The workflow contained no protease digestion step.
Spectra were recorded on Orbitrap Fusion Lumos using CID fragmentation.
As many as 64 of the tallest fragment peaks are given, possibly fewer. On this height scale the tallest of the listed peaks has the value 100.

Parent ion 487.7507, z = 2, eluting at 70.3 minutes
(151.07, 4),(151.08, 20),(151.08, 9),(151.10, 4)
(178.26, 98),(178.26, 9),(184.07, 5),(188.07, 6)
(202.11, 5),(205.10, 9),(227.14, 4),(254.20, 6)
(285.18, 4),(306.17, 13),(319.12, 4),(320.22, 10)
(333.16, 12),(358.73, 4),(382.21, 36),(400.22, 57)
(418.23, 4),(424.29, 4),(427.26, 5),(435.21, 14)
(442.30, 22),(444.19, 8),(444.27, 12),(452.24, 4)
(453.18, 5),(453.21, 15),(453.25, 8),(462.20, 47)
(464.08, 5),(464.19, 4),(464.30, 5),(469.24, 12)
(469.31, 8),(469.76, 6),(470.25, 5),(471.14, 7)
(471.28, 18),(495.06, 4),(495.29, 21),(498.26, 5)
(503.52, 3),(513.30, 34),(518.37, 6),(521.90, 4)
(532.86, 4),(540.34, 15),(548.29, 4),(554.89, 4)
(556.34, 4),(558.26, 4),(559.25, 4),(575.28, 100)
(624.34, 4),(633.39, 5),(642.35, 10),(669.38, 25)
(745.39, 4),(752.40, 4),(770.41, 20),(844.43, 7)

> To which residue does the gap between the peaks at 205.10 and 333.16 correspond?
The separation is 128.06, consistent with glutamine (Q) at residue mass 128.06.

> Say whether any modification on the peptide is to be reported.
No, none.

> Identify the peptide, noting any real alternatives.
GTAGLLEQW
ID confidence: near certain

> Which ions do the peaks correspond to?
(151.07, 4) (unknown),(151.08, 20) (unknown),(151.08, 9) (unknown),(151.10, 4) (unknown)
(178.26, 98) (unknown),(178.26, 9) (unknown),(184.07, 5) (unknown),(188.07, 6) (unknown)
(202.11, 5) (unknown),(205.10, 9) (y_1),(227.14, 4) (unknown),(254.20, 6) (unknown)
(285.18, 4) (unknown),(306.17, 13) (unknown),(319.12, 4) (unknown),(320.22, 10) (unknown)
(333.16, 12) (y_2),(358.73, 4) (unknown),(382.21, 36) (b_5-H2O),(400.22, 57) (b_5)
(418.23, 4) (unknown),(424.29, 4) (unknown),(427.26, 5) (unknown),(435.21, 14) (unknown)
(442.30, 22) (unknown),(444.19, 8) (y_3-H2O),(444.27, 12) (unknown),(452.24, 4) (unknown)
(453.18, 5) (unknown),(453.21, 15) (unknown),(453.25, 8) (unknown),(462.20, 47) (y_3)
(464.08, 5) (unknown),(464.19, 4) (unknown),(464.30, 5) (unknown),(469.24, 12) (unknown)
(469.31, 8) (unknown),(469.76, 6) (unknown),(470.25, 5) (unknown),(471.14, 7) (unknown)
(471.28, 18) (unknown),(495.06, 4) (unknown),(495.29, 21) (b_6-H2O),(498.26, 5) (unknown)
(503.52, 3) (unknown),(513.30, 34) (b_6),(518.37, 6) (unknown),(521.90, 4) (unknown)
(532.86, 4) (unknown),(540.34, 15) (unknown),(548.29, 4) (unknown),(554.89, 4) (unknown)
(556.34, 4) (unknown),(558.26, 4) (y_4-NH3),(559.25, 4) (unknown),(575.28, 100) (y_4)
(624.34, 4) (b_7-H2O),(633.39, 5) (unknown),(642.35, 10) (b_7),(669.38, 25) (unknown)
(745.39, 4) (y_6),(752.40, 4) (b_8-H2O),(770.41, 20) (b_8),(844.43, 7) (unknown)

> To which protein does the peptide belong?
Abasic site processing protein HMCES (HMCES, Q96FZ2), residues 329 to 337.